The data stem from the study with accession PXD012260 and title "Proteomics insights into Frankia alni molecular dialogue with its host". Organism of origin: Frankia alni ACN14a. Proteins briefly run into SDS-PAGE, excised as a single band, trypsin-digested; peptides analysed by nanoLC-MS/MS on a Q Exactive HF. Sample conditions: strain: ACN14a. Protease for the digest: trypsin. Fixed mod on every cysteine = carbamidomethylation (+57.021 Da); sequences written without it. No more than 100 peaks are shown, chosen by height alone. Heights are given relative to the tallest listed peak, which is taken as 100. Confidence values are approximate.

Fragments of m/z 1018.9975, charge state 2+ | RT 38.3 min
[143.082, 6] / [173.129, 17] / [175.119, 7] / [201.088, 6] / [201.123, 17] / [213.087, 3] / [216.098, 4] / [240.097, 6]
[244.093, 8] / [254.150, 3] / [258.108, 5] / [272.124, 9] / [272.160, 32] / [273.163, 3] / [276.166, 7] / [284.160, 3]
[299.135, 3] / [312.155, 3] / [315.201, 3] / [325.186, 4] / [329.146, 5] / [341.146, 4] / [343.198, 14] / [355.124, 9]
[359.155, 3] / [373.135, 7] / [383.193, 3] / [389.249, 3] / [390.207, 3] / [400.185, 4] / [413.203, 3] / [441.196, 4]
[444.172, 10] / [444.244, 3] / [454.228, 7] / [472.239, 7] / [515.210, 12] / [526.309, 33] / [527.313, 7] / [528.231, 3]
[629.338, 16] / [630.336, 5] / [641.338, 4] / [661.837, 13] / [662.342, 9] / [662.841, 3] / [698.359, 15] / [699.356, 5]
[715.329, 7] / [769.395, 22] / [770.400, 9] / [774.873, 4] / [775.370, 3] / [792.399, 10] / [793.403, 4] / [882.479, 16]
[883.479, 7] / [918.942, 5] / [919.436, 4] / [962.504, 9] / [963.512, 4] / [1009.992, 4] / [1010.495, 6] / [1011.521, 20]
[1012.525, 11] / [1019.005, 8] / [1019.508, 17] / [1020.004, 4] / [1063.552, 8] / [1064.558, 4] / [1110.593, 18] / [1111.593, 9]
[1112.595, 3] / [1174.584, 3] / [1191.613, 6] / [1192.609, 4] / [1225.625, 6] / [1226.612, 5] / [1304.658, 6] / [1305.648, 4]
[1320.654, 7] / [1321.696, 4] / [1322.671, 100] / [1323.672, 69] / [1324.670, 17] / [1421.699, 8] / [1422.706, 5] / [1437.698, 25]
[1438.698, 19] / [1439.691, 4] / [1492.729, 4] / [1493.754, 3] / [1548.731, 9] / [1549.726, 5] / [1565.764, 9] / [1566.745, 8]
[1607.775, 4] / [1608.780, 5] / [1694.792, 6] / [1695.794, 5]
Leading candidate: SIAAEQDPDVEIAGDHLTR (confidence 0.99)
Modifications: none | Theoretical neutral mass: 2035.9811 Da | Precursor mass error: -0.3 ppm | Explained intensity: 79% | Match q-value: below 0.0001 | Taxon: Frankia alni | Neutral mass: 2035.980 Da | Residues the ladder does not order: S1-I2
What each peak is: 143.082: internal AA, 173.129: a2, 175.119: y1, 201.088: internal AE, 201.123: b2, 213.087: internal DP, 216.098: internal QD-28, 240.097: internal EQ-18, 244.093: internal QD, 254.150: b3-18, 258.108: internal EQ, 272.124: internal AAE, 272.160: b3, 273.163: b3 M+1, 276.166: y2, 312.155: internal PDV, 315.201: a4, 325.186: b4-18, 329.146: internal AEQ, 341.146: internal QDP, 343.198: b4, 355.124: internal EQD-18, 373.135: internal EQD, 389.249: y3, 400.185: internal AAEQ, 441.196: internal PDVE, 444.172: internal AEQD, 444.244: a5, 454.228: b5-18, 472.239: b5, 526.309: y4, 527.313: y4 M+1, 641.338: y5, 661.837: y12^2+, 662.342: y12^2+ M+1, 662.841: y12^2+ M+2, 698.359: y6, 715.329: b7, 769.395: y7, 770.400: y7 M+1, 774.873: y14-17^2+, 775.370: y14-17^2+ M+1, 882.479: y8, 883.479: y8 M+1, 918.942: y17^2+, 919.436: y17^2+ M+1, 1009.992: p-18^2+, 1010.495: p-17^2+, 1011.521: y9, 1012.525: y9 M+1, 1110.593: y10, 1111.593: y10 M+1, 1112.595: y10 M+2, 1225.625: y11, 1304.658: y12-18, 1322.671: y12, 1323.672: y12 M+1, 1324.670: y12 M+2, 1437.698: y13, 1438.698: y13 M+1, 1439.691: y13 M+2, 1548.731: y14-17, 1549.726: y14-17 M+1, 1565.764: y14, 1694.792: y15, 1695.794: y15 M+1